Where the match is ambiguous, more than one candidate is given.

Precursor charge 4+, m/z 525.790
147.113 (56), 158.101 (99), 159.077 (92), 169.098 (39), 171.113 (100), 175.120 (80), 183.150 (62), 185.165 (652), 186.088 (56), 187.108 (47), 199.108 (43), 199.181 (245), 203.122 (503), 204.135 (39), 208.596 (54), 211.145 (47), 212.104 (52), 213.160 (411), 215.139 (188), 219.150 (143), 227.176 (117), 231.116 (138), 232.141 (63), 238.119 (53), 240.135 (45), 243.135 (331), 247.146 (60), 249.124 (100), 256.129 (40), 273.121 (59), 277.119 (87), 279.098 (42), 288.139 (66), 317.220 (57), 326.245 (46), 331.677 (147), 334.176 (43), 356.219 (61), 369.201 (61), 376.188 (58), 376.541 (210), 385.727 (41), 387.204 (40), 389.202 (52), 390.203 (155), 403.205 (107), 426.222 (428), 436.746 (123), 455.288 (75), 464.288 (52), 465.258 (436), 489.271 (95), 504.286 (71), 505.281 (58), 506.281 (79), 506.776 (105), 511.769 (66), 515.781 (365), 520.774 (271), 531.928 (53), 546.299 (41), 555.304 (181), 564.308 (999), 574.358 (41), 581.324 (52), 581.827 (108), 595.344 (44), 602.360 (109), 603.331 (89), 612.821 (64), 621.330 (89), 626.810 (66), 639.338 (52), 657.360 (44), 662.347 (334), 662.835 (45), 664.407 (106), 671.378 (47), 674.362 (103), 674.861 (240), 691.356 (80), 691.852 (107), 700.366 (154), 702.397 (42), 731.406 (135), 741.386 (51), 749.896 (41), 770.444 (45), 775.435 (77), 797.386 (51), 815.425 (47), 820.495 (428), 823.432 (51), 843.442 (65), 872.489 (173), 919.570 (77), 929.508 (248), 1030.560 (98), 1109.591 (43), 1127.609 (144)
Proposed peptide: VLLEFVSANPTGPLHVGHGR
Certainty: secure
Modifications: none
Chemical formula: C95H150N28O26
Bonds covered: 16 of 19
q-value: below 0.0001
Observed mass: 2099.131 Da
Order not shown by the fragments: V1-L2, S7-A8, H15-V16
Assignments: int(SA) 159.077, int(VS-H2O) 169.098, int(PT-CO) 171.113, y1 175.120, int(PL-CO) 183.150, a2 185.165, int(AN) 186.088, int(VS) 187.108, int(PT) 199.108, int(LL-CO) 199.181, int(PL) 211.145, int(NP) 212.104, b2 213.160, int(LE-CO) 215.139, int(FV-CO) 219.150, int(LL) 227.176, y2 232.141, int(PTG-H2O) 238.119, int(LE) 243.135, int(FV) 247.146, int(EF-CO) 249.124, int(PTG) 256.129, int(SAN) 273.121, int(EF) 277.119, b3 326.245, y6^2 331.677, int(FVS) 334.176, int(LLE) 356.219, y3 369.201, int(EFV) 376.188, y11^3 376.541, int(LEF) 390.203, y4 426.222, y8^2 436.746, b4 455.288, y9^2 465.258, int(LEFV) 489.271, y10-H2O^2 506.776, y10^2 515.781, y11-H2O^2 555.304, y11^2 564.308, a5 574.358, b5 602.360, y12-NH3^2 612.821, y12^2 621.330, y6 662.347, y14-H2O^2 691.356, y14-NH3^2 691.852, y14^2 700.366, y15-NH3^2 741.386, y15^2 749.896, b7-H2O 770.444, y7 775.435, y16^2 823.432, y8 872.489, y9 929.508, y10 1030.560, y11-H2O 1109.591, y11 1127.609

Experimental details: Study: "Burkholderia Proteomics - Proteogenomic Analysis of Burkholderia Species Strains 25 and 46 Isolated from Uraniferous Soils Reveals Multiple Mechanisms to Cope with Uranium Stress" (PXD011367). The sample is from Burkholderia sp. H5.7(2011). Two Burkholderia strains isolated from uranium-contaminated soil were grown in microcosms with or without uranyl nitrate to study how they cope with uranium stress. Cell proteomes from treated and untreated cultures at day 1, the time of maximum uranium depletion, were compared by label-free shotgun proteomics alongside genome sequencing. Recorded for this sample: strain: SRS-46; genome: SAMN08567954; material: cells; treatment: untreated (no uranium); dose: 0 µM uranium; time: 1 day; medium: 4 M medium with 0.04% yeast extract. Proteolytic enzyme: trypsin. The instrument in this experiment was Q Exactive.